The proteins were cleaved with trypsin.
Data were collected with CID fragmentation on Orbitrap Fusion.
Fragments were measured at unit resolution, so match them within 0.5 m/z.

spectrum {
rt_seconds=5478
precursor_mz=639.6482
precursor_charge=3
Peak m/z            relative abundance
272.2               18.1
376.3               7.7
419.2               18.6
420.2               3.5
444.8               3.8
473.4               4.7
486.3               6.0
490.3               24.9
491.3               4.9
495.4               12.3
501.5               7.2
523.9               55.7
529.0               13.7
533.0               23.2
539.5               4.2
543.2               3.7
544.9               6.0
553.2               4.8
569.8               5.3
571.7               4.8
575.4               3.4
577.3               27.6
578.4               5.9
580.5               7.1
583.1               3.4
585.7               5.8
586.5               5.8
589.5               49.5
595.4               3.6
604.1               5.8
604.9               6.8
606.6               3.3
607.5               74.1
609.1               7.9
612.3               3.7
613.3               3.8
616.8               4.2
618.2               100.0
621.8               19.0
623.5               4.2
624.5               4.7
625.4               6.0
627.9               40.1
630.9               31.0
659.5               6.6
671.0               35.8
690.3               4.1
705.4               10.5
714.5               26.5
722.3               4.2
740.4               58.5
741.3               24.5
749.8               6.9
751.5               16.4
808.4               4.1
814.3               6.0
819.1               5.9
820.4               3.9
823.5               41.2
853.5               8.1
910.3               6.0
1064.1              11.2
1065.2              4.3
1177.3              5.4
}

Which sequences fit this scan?
* (+229.16)-TPDFESTGLYSAM(+15.99)PR | firm

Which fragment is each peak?
y2 272.2; y3 419.2; y3+i 420.2; y4 490.3; y4+i 491.3; b7-H2O^2 495.4; b8-H2O^2 523.9; b8^2 533.0; y5 577.3; y5+i 578.4; b9^2 589.5; b10^2 671.0; b11-H2O^2 705.4; b11^2 714.5; y6-H2O 722.3; y6 740.4; y6+i 741.3; b13^2 823.5; y7 853.5

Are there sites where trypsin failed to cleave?
It has none.

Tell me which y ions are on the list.
y2, y3, y4, y5, y6 and y7.

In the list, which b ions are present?
b8, b9, b10, b11 and b13.